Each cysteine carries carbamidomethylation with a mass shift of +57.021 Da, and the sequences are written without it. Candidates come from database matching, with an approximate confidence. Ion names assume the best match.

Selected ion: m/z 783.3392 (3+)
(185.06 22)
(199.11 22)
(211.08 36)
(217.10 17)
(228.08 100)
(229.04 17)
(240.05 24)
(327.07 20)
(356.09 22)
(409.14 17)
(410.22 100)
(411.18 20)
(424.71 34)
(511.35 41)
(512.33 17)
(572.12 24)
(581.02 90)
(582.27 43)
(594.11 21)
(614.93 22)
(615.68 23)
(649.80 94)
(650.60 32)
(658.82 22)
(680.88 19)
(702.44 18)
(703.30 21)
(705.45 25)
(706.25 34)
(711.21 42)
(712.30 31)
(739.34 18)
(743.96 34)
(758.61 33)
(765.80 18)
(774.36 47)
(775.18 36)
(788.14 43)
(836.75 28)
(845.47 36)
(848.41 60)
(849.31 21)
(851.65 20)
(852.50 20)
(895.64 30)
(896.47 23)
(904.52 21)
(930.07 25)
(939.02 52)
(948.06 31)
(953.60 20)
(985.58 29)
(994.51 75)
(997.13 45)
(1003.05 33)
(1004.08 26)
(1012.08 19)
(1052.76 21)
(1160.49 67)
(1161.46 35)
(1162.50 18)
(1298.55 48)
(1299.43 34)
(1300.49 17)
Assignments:
185.06,y1 +R[+10.0083]
410.22,y4 +PGA
511.35,y5 +T
582.27,y6 +A
711.21,y7 +E
848.41,y8 +H
424.71,y8++
1160.49,y11 +PSQ
581.02,y11++
758.61,y14++ +TSS[+79.9663]
845.47,y16++ +SS
953.60,y18++ +SE
997.13,y19++ +S
228.08,b2 +VQ
658.82,y13-H3PO4++
904.52,y18-H3PO4++
948.06,y19-H3PO4++
1012.08,y20-H3PO4++
211.08,b2-NH3
356.09,b3 or y7++
411.18,y4 M+1
512.33,y5 M+1
849.31,y8 M+1
1161.46,y11 M+1
Ranking:
  VQQSSESSTSS[+79.9663]PSQHEATPGAR[+10.0083] (prob. 75%)
  VQQSSESSTS[+79.9663]SPSQHEATPGAR[+10.0083] (prob. 10%)
  VQQSSESS[+79.9663]TSSPSQHEATPGAR[+10.0083] (prob. 5%)
The peaks do not settle the modification site.

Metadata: Sample: Homo sapiens. Acquisition was done on Orbitrap Fusion. Fragment masses are of low resolution, good to about 0.5 m/z.